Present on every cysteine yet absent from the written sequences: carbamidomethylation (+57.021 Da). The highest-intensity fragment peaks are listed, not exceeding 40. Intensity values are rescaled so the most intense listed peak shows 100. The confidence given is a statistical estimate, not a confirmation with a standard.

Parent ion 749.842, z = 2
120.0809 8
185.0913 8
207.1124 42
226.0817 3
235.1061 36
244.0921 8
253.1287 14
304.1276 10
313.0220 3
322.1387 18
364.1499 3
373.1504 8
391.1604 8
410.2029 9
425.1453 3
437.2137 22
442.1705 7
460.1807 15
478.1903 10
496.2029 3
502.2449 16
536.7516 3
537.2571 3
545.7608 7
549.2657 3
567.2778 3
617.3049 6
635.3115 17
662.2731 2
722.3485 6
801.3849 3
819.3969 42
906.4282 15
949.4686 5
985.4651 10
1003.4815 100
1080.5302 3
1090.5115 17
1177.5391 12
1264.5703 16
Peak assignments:
| m/z | ion |
|---|---|
| 120.08 | imm. F |
| 185.09 | int SP |
| 207.11 | a2 |
| 235.11 | b2 |
| 253.13 | y2 |
| 304.13 | b3-H2O |
| 322.14 | b3 |
| 391.16 | b4-H2O |
| 410.20 | y8++ |
| 437.21 | y4 |
| 478.19 | b5-H2O |
| 496.20 | b5 |
| 502.24 | y10++ |
| 536.75 | y11-H2O++ |
| 537.26 | y11-H2O++ M+1 |
| 545.76 | y11++ |
| 567.28 | int PSPSPT |
| 617.30 | y6-H2O |
| 635.31 | y6 |
| 662.27 | b7-H2O |
| 722.35 | y7 |
| 801.38 | y8-H2O |
| 819.40 | y8 |
| 906.43 | y9 |
| 985.47 | y10-H2O |
| 1003.48 | y10 |
| 1090.51 | y11 |
| 1177.54 | y12 |
| 1264.57 | y13 |
Top hit: SFSSSPSPSPTPSPH
Certainty: confident
PTMs: none; Elemental formula: C65H95N17O24; Matched intensity: 89%; From protein: Zinc finger CCCH domain-containing protein 18 (ZC3H18, Q86VM9); Residues: 601-615; Taxon: Homo sapiens; Measured neutral mass: 1497.669 Da

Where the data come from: The sample was prepared from Homo sapiens. The fragments were produced by HCD.